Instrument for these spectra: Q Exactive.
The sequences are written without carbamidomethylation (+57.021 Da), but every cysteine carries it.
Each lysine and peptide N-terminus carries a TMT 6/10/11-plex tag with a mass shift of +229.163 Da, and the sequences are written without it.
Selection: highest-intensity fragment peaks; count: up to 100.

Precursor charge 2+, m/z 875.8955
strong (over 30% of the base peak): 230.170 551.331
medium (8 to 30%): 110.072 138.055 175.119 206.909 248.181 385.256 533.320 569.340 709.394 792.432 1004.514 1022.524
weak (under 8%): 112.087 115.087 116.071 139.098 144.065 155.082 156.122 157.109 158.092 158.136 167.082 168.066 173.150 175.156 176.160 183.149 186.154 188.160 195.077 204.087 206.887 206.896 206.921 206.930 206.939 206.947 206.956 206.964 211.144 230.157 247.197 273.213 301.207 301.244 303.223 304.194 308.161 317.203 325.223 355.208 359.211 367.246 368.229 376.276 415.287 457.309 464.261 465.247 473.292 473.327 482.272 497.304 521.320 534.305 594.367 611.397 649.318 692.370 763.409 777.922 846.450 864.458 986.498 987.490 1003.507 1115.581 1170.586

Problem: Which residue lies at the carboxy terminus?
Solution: Arginine [R].

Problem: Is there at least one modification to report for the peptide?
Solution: Reportable modification: yes; phosphorylation on T5 and phosphorylation on S9.

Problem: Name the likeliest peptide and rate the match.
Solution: ARHDT(ph)PDPS(ph)PLR
Est. probability: 0.99

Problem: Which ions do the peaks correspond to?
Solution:
110.072  H immonium
112.087  R-17 immonium
157.109  y1-18
158.092  y1-17
175.119  y1
183.149  internal-PL-28
211.144  internal-PL
230.170  tag ion
273.213  a1
301.207  b1
367.246  y3-18
368.229  y3-17
385.256  y3
457.309  b2
551.331  y5-98
594.367  b3
692.370  b4-17
709.394  b4
763.409  y7-98
792.432  b5-98
1004.514  b7-98